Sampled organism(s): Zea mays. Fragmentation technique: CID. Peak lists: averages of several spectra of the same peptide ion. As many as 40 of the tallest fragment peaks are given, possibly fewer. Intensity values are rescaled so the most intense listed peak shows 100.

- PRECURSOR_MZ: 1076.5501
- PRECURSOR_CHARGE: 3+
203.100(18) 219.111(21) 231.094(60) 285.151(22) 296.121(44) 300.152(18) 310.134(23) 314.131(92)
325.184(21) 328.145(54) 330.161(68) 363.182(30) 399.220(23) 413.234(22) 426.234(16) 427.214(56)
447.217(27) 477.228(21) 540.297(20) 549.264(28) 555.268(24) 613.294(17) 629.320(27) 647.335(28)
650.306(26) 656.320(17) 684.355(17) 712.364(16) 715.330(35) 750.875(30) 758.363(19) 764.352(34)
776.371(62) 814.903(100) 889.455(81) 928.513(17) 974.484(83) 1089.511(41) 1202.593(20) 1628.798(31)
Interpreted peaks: {"y3": 363.182, "y4": 549.264, "y5": 650.306, "y6": 764.352, "y8": 974.484, "y9": 1089.511, "y10": 1202.593, "y14": 1628.798, "y14^2+": 814.903, "b2": 231.094, "b3": 330.161, "b4": 477.228, "b6": 647.335, "b7": 776.371, "b8": 889.455, "b6-18": 629.320, "b7-18": 758.363, "a2": 203.100, "internal-ING": 285.151, "internal-PSE-18": 296.121, "internal-GLE": 300.152, "internal-PTE-18": 310.134, "internal-PSE": 314.131, "internal-PIN": 325.184, "internal-PTE": 328.145, "internal-GLEI": 413.234, "internal-PINT": 426.234, "internal-PSEI": 427.214, "internal-FGLE": 447.217, "internal-PSEIL": 540.297, "internal-PTEIN": 555.268}
Top hit: TEVFGLEIPTEINGVPSEILDPINTWTDK - 99%
Theoretical neutral mass: 3226.6285 Da
Backbone bonds with an ion: 14 of 28
Order taken from the database: T1-E2, G5-L6, P9-V15, P16-I19, P22-I23, T27-K29